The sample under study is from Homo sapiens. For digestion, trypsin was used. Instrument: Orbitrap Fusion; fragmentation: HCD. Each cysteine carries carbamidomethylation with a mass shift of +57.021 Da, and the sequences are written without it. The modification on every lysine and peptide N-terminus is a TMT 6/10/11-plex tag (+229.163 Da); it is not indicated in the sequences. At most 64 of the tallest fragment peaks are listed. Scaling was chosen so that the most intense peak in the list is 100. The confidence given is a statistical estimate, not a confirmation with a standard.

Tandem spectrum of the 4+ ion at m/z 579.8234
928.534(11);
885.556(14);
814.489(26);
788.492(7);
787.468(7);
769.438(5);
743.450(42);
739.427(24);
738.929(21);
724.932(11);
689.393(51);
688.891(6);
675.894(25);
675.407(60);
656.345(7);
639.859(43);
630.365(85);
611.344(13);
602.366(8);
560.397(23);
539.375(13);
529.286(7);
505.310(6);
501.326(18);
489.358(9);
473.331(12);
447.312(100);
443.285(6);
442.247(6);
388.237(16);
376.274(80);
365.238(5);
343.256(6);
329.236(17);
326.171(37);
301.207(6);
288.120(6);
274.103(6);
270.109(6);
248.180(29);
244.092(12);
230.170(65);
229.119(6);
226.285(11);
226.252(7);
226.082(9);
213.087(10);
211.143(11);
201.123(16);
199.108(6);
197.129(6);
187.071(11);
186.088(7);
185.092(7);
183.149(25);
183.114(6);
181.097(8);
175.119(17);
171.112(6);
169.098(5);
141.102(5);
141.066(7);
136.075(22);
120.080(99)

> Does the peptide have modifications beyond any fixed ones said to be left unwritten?
No, nothing to report.

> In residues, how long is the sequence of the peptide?
Peptide length = 18 residues.

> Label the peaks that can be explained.
230.170: cleaved tag; 270.109: internal-GET-H2O; 274.103: internal-ESG; 288.120: internal-GET; 301.207: b1; 326.171: internal-PLD; 376.274: y1; 388.237: b2; 443.285: y6^2; 447.312: y2; 473.331: a3; 501.326: b3; 560.397: y3; 602.366: a4; 630.365: b4; 743.450: b5; 814.489: b6; 885.556: y6; 928.534: b7

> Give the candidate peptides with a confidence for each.
ASIEIANESGETPLDIAK
Certainty: 99%
Alternative assignments: nothing close

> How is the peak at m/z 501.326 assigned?
m/z 501.326 is assigned as b3, that is, the first 3 residues (ASI), charge 1+.

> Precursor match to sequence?
The m/z calculates to 579.8229, so the error is +0.8 ppm.

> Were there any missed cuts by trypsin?
None.